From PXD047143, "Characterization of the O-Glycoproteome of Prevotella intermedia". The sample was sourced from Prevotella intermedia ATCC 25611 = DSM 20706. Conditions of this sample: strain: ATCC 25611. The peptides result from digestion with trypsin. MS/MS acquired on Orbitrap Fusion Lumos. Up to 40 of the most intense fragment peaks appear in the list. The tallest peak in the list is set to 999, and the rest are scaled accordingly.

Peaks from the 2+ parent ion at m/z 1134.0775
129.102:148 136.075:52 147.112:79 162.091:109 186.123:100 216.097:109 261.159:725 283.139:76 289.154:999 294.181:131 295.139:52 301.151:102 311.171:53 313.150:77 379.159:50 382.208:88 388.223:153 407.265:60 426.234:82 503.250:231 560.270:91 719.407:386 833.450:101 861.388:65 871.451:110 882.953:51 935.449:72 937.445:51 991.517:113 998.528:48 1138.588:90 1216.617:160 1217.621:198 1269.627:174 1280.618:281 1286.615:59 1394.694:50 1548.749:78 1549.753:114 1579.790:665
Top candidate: (+26.02)-VYVDGKPNVMFSANPSQIFK
Confidence: fairly confident, 85%
Next best: something else, doubtful, 15%
Mods: an acetaldehyde adduct on the N-terminus; Theoretical neutral mass: 2266.1456 Da; Mass error: -2.3 ppm; Bond coverage: 13 of 19; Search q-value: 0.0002
Peak identities: b2 at 289.154; a2 at 261.159; y14 at 1579.790; y6 at 719.407; b4 at 503.250; y11 at 1269.627; b3 at 388.223; y1-H2O at 129.102; y2 at 294.181; b14 isotope at 1549.753; y9 at 991.517; internal SQ at 216.097; internal DGK at 301.151; y7 at 833.450; internal GK at 186.123; b5 at 560.270; y10 at 1138.588; internal PSQI at 426.234; y1 at 147.112; b14 at 1548.749; internal PSQ at 313.150; internal ANP at 283.139; y3 at 407.265; internal PNV at 311.171; internal PSQ-H2O at 295.139; immonium Y at 136.075; y16^2+ at 882.953; b9 at 998.528